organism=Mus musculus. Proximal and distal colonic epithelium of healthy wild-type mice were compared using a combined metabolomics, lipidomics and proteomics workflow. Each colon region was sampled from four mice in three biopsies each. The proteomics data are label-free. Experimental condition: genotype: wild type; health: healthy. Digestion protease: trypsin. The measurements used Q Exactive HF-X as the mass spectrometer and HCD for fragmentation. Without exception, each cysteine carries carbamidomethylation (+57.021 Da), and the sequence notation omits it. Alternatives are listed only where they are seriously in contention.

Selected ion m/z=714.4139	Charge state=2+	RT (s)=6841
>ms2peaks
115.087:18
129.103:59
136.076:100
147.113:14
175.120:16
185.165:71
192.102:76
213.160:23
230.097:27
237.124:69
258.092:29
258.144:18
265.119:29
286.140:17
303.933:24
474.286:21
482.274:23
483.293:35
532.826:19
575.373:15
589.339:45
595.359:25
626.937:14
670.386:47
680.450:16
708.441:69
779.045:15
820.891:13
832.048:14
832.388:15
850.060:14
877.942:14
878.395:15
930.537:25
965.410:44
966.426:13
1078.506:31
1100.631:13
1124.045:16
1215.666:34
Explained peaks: 129.103: y1-H2O+, 147.113: y1+, 185.165: a2+, 213.160: b2+, 589.339: y5+, 930.537: y8+, 1100.631: y10+, 1215.666: y11+
Putative IDs:
1. VIDGLDLLPTMLK, 90%
Chemical formula: C65H114N14O19S
Share of listed intensity explained: 24%
Bond coverage: 5 of 12
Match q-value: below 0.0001
Precursor neutral mass: 1426.813 Da
Stretches of unproven order: V1-I2, G4-L5, D6-L8, P9-L12
Probably co-isolated: RLPDLIKEVLSMDDEIQK, charge 3, m/z 714.72; its peaks: 482.274: b4+, 595.359: b5+, 708.441: b6+, 878.395: y7+, 1078.506: y9+